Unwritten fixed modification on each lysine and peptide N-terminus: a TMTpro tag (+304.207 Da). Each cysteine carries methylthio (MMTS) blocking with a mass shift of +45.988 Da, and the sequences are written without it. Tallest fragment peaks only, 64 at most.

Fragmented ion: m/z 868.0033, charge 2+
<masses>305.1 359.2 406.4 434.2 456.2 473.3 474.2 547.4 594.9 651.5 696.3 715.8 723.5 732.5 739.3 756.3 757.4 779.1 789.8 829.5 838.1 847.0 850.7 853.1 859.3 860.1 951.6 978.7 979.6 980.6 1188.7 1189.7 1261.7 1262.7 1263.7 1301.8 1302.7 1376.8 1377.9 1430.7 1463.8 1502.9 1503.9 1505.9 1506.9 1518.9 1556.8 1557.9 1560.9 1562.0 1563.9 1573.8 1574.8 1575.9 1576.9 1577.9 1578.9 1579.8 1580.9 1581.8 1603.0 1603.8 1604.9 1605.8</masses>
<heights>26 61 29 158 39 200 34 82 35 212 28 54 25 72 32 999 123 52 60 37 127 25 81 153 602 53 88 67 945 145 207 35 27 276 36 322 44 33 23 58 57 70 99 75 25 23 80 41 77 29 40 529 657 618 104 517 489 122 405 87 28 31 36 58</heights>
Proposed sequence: ELKPGENSPR
Certainty: confident
Monoisotopic mass: 1733.9921 Da
Intensity explained: 50%
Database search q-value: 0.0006
Assigned peaks: y3 = 359.2, y4 = 473.3, y7 = 756.3, y8 = 1188.7, y8²⁺ = 594.9, y9 = 1301.8, y9²⁺ = 651.5, b1 = 434.2, b2 = 547.4, b3 = 979.6, b6 = 1262.7, b7 = 1376.8, b8 = 1463.8, b8²⁺ = 732.5, b9 = 1560.9, y4-NH3 = 456.2, y7-NH3 = 739.3, a1 = 406.4, a3 = 951.6, precursor-H2O²⁺ = 859.3, y4 13C = 474.2, y7 13C = 757.4, b3 13C = 980.6, y8 13C = 1189.7, b6 13C = 1263.7, y9 13C = 1302.7, b7 13C = 1377.9, b9 13C = 1562.0

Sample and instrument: organism=Homo sapiens. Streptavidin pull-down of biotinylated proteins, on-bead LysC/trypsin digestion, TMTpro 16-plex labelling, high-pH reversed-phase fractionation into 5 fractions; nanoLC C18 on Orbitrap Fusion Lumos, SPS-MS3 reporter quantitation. Sample details: strain: neuroblastoma cell line expressing inducible ALK-BirA*; material: cells; extract: streptavidin pull-down of biotinylated proteins. Proteins were subjected to digestion with trypsin. Fragmentation: CID; instrument: Orbitrap Fusion Lumos. Fragments were measured at unit resolution, so match them within 0.5 m/z.